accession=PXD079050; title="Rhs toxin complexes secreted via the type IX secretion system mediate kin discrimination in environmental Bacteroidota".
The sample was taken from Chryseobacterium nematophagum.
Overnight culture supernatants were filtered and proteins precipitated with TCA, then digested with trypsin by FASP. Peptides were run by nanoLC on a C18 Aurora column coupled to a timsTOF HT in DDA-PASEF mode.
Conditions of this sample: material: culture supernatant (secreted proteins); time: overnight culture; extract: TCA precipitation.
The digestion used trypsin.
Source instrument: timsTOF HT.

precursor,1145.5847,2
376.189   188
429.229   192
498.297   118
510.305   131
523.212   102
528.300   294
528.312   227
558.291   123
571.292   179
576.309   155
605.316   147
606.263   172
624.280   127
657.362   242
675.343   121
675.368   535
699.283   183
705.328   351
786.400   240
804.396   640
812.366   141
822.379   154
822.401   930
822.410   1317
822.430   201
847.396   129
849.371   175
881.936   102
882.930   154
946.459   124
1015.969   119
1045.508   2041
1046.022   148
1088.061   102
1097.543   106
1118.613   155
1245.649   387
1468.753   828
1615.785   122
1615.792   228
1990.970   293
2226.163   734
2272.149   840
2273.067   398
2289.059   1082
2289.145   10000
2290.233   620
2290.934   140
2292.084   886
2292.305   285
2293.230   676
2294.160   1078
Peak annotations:
y5	605.316
y7	849.371
y9	1045.508
y13	1468.753
y14	1615.785
y15++	881.936
y16++	946.459
y17	1990.970
b5	528.300
b6	675.368
b7	822.410
b11	1245.649
b6-H2O	657.362
b7-H2O	804.396
int(VEF)	376.189
int(PVEDEE)	699.283
Candidates:
1. VTVVEFM[Oxidation]PNIVPVEDEEISK - 90%
Modifications: oxidation on M7 | Molecular formula: C102H164N22O35S | Calculated mass: 2289.1450 Da | Mass error: +4.3 ppm | Backbone bonds with an ion: 8 of 19 | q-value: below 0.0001 | From protein: Dihydrolipoyl dehydrogenase (lpdA, A0A3M7TG06) | Residues: 197-216 | Precursor neutral mass: 2289.155 Da